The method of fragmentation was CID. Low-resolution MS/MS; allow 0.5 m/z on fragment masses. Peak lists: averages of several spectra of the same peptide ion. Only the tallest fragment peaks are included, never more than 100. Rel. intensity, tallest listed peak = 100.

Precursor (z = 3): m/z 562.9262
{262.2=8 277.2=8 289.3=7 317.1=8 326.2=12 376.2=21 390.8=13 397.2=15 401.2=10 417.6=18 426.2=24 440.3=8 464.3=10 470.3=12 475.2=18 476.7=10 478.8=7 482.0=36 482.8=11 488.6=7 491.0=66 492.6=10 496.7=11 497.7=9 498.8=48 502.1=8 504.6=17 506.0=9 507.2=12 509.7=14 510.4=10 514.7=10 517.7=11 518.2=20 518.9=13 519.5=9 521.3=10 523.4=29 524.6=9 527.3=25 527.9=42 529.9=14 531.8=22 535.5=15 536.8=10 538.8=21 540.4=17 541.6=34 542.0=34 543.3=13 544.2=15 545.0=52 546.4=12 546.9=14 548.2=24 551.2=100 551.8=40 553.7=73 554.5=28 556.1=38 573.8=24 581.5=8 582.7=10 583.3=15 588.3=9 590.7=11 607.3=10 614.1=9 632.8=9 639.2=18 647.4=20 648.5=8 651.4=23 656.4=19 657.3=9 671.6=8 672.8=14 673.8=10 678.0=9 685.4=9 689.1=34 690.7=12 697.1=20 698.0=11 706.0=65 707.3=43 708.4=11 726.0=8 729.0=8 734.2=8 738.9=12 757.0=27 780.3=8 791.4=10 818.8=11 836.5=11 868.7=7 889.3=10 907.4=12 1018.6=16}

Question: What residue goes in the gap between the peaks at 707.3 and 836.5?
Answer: The residue mass of glutamate (E) is 129.0, which matches the gap of 129.2.

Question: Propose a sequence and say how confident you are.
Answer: LYTETVEAEQM(ox)SNR
Est. probability: 99%
Alternative assignments: none

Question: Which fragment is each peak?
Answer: 277.2 is b2, 289.3 is y2, 376.2 is y3, 426.2 is y7(2+), 491.0 is y8(2+), 507.2 is b4, 518.9 is b9(2+), 523.4 is y4, 524.6 is y4+i, 540.4 is y9(2+), 651.4 is y5, 656.4 is b11(2+), 706.0 is y12(2+), 707.3 is b6, 708.4 is b6+i, 757.0 is b13(2+), 780.3 is y6, 836.5 is b7, 907.4 is b8

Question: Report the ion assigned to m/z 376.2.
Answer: The m/z 376.2 peak is y3, meaning the last 3 residues (SNR), charge 1+.

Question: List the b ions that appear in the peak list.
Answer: b2, b4, b6, b7, b8, b9, b11 and b13.